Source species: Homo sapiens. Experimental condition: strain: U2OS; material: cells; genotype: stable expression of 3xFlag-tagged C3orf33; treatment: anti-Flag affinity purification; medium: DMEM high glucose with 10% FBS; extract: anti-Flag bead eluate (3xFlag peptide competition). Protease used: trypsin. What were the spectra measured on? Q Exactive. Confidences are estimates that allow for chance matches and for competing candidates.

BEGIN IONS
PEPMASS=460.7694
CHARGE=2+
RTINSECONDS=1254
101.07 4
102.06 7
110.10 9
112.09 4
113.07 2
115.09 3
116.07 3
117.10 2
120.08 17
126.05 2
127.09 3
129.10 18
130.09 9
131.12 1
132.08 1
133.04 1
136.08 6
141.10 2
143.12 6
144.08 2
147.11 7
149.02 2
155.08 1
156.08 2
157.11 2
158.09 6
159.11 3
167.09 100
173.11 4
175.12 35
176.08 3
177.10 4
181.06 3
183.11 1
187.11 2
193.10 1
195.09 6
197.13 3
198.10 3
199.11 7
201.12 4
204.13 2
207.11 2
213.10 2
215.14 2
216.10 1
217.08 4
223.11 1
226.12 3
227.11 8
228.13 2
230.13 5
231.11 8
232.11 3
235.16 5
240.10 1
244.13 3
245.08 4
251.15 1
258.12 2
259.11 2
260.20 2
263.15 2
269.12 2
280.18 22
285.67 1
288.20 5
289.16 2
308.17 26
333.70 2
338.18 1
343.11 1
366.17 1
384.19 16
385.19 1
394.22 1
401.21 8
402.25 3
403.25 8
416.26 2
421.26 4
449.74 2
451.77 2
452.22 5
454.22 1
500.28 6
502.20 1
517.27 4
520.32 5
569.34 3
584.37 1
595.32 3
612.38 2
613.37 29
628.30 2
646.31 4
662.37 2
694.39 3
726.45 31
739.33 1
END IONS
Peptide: H(+57.02)LLVPER (uncertain, 60%); else (+57.02)-HLLVPER (outside chance, 30%)
Too few site-determining ions to place the modification firmly.
Source protein: Nuclear pore complex protein Nup214 (NUP214, P35658)
Assigned peaks for the leading candidate: 175.12 (y1); 401.21 (y3); 500.28 (y4); 613.37 (y5); 726.45 (y6); 308.17 (b2); 421.26 (b3); 520.32 (b4); 157.11 (y1-H2O); 158.09 (y1-NH3); 384.19 (y3-NH3); 403.25 (b3-H2O); 167.09 (a1); 280.18 (a2); 451.77 (parent-H2O^2); 197.13 (VP internal); 102.06 (imm. E); 112.09 (imm. R-NH3)